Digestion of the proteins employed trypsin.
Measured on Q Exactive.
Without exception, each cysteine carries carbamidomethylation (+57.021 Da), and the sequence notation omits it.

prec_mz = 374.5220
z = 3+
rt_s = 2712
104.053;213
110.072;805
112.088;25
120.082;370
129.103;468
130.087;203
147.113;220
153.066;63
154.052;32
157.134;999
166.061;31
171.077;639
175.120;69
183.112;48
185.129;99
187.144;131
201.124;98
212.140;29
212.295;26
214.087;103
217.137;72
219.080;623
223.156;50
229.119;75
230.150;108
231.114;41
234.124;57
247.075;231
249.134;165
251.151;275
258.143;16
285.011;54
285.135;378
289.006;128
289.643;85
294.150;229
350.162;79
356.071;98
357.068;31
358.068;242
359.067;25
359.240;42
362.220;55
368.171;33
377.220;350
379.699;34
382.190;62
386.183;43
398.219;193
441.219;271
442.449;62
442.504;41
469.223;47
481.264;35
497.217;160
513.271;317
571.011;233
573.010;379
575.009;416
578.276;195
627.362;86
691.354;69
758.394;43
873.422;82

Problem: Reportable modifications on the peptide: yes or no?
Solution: Yes, this peptide has oxidation on M8.

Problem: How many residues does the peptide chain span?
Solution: 9 residues long.

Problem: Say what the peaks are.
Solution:
* 104.05 = imm. M
* 110.07 = imm. H
* 120.08 = imm. F
* 129.10 = y1-H2O
* 130.09 = y1-NH3
* 147.11 = y1
* 157.13 = a2
* 185.13 = b2
* 230.15 = y2-CH4SO
* 289.64 = y4 2+
* 294.15 = y2
* 377.22 = y3-CH4SO
* 382.19 = int MLH
* 398.22 = int LHF
* 441.22 = y3
* 469.22 = y7 2+
* 497.22 = int DMLH
* 578.28 = y4
* 627.36 = y5-CH4SO
* 691.35 = y5

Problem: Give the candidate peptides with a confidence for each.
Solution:
1. ALDMLHFM[Oxidation]K (confidence 99%)

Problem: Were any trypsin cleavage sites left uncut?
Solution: Missed sites: 0.